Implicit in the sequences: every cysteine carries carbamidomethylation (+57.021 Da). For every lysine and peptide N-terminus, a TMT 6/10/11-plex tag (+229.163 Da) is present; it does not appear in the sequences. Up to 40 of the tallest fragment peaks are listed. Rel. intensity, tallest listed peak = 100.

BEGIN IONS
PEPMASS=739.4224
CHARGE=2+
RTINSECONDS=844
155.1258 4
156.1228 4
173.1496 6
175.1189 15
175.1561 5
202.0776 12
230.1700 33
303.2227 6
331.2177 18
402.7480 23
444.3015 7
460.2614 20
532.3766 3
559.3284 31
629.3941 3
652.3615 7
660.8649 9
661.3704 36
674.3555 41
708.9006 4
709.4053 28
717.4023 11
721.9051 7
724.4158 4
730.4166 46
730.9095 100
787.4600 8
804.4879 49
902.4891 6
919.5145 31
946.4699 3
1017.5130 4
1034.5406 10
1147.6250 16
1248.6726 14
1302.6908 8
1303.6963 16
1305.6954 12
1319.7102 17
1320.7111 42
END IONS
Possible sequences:
1. TLDDSANKR, 99%
Calculated monoisotopic mass: 1476.8302 Da
Precursor error: +0.0 ppm
Neutral mass: 1476.830 Da
Identified fragments:
175.1189,y1
230.1700,whole tag
303.2227,a1
331.2177,b1
402.7480,y5^2
444.3015,b2
460.2614,y6^2
532.3766,y2
559.3284,b3
629.3941,y3-NH3
652.3615,b8^2
674.3555,b4
730.4166,p-H2O^2
730.9095,p-NH3^2
787.4600,y5-NH3
804.4879,y5
902.4891,y6-NH3
919.5145,y6
946.4699,b7
1017.5130,y7-NH3
1034.5406,y7
1147.6250,y8

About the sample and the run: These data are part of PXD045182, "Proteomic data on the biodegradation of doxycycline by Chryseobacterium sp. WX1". The material is from Chryseobacterium sp. P567. Sample conditions: strain: WX1; material: cells; time: 24 h; medium: doxycycline degradation medium. Digestion was done with trypsin. MS/MS on Orbitrap Exploris 480, fragmentation by HCD.